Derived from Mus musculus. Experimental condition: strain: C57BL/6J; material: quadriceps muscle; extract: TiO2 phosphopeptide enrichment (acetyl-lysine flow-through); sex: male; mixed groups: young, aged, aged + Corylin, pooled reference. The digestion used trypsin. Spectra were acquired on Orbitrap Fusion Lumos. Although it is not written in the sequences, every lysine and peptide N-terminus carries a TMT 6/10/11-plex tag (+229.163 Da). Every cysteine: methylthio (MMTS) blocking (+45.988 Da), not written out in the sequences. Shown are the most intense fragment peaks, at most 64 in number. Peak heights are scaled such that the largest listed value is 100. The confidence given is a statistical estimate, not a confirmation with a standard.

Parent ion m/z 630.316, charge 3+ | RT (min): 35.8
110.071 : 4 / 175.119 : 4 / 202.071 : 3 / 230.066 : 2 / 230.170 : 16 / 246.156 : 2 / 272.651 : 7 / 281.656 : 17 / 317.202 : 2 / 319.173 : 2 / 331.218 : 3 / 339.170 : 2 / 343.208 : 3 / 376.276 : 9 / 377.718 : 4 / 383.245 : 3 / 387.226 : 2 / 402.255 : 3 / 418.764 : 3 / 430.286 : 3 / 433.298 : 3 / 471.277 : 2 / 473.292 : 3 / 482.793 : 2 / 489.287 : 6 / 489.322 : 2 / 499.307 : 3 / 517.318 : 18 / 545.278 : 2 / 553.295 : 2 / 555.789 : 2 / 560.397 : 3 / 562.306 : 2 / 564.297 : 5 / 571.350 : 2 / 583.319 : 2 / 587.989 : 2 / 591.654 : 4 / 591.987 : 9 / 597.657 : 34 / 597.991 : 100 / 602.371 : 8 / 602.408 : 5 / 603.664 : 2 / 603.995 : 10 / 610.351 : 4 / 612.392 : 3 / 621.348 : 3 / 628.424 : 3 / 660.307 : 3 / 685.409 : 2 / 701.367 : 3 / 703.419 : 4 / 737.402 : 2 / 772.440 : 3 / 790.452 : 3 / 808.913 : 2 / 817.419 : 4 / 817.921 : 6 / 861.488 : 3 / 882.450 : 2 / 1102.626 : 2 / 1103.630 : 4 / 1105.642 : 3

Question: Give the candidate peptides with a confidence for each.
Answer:
* TASLTSAAS[Phospho]IDGSRSR 98%

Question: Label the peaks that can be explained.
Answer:
  597.66 precursor-H3PO4+++
  281.66 y5++
  230.17 cleaved tag
  602.37 b4
  272.65 y5-H2O++
  489.29 b3
  703.42 b5
  175.12 y1
  402.26 b2
  331.22 b1
  861.49 b7
  660.31 y6-NH3
  790.45 b6
  772.44 b6-H2O
  545.28 y5-NH3
  685.41 b5-H2O
  471.28 b3-H2O
  339.17 y6++
  562.31 y5

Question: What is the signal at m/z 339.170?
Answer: The peak at m/z 339.170 is the ion y6++, which here means the last 6 residues (DGSRSR), charge 2+.